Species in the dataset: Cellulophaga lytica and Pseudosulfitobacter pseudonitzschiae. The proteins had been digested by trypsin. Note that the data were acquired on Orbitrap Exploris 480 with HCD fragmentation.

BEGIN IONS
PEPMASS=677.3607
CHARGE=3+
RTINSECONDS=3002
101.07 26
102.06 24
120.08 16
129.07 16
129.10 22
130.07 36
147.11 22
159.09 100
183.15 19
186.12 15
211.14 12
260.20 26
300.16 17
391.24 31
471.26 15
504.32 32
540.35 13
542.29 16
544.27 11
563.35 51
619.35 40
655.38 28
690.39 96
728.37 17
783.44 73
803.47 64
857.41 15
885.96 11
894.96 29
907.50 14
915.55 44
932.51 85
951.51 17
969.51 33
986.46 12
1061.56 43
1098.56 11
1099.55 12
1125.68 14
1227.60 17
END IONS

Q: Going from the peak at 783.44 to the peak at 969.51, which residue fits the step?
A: Observed difference: 186.07. Matching residue: tryptophan (W). Residue mass: 186.08.

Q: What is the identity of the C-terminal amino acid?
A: Lysine, i.e. K.

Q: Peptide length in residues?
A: 18 amino acid residues.

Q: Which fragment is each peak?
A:
| m/z | ion |
|---|---|
| 147.11 | y1 +K |
| 260.20 | y2 +L |
| 391.24 | y3 +M |
| 504.32 | y4 +I |
| 619.35 | y5 +D |
| 690.39 | y6 +A |
| 803.47 | y7 +L |
| 932.51 | y8 +E |
| 1061.56 | y9 +E |
| 894.96 | y15^2+ |
| 951.51 | y16^2+ +I |
| 129.07 | b2 +GA |
| 540.35 | b6 |
| 655.38 | b7 +D |
| 783.44 | b8 +Q |
| 969.51 | b9 +W |
| 1098.56 | b10 +E |
| 1227.60 | b11 +E |
| 129.10 | y1-H2O |
| 885.96 | y15-H2O^2+ |
| 101.07 | a2 |
| 186.12 | int GK |
| 300.16 | int LAD |
| 102.06 | imm. E |
| 159.09 | imm. W |

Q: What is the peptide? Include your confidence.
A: GAIGKLDQWEELADIMLK (prob. 99%)

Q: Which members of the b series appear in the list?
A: b2, b6, b7, b8, b9, b10 and b11.